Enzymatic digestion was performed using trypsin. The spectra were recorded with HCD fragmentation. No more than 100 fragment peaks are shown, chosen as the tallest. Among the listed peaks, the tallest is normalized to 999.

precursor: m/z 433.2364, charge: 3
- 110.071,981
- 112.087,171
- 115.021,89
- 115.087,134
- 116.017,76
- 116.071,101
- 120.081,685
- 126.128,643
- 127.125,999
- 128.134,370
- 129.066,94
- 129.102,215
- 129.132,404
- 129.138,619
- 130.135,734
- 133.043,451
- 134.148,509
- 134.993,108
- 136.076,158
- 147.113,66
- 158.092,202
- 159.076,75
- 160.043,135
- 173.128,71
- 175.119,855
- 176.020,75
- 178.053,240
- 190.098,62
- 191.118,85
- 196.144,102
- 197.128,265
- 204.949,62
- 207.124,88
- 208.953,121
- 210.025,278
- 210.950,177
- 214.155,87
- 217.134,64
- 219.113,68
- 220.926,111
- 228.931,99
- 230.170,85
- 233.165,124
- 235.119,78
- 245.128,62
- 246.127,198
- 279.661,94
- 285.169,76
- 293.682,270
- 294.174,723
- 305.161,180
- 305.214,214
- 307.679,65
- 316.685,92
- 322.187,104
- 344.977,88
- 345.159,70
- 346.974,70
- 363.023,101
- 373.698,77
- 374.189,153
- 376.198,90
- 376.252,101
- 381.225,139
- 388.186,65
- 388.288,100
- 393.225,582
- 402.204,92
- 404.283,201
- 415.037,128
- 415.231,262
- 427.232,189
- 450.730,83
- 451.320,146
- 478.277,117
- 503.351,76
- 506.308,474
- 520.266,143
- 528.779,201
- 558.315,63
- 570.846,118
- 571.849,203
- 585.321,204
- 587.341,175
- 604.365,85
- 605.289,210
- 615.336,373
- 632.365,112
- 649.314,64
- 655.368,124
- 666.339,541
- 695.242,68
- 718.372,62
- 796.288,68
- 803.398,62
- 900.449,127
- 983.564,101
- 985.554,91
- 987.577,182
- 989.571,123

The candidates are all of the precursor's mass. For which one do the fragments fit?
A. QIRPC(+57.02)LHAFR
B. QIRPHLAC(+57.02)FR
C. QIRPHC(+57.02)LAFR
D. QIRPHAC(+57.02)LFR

C, sequence QIRPHC(+57.02)LAFR. Matches among the b and y ions: 9 for A, 11 for B, 13 for C and 11 for D.

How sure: confident, 99%
Peak labels: immonium H = 110.071, immonium R-NH3 = 112.087, immonium F = 120.081, immonium C(cam) = 133.043, y1-NH3 = 158.092, y1 = 175.119, b3-NH3²⁺ = 191.118, a2 = 214.155, y2-NH3 = 305.161, b5-H2O²⁺ = 307.679, b5²⁺ = 316.685, y2 = 322.187, int. C(+57.02)LA = 345.159, y3-NH3 = 376.198, b3-NH3 = 381.225, b6-NH3²⁺ = 388.186, y3 = 393.225, y6²⁺ = 402.204, precursor-H2O³⁺ = 427.232, y7²⁺ = 450.730, b4-NH3 = 478.277, y4 = 506.308, y8-NH3²⁺ = 520.266, y8²⁺ = 528.779, y9²⁺ = 585.321, a5 = 604.365, b5-NH3 = 615.336, b5 = 632.365, y5-NH3 = 649.314, y5 = 666.339, y6 = 803.398, y7 = 900.449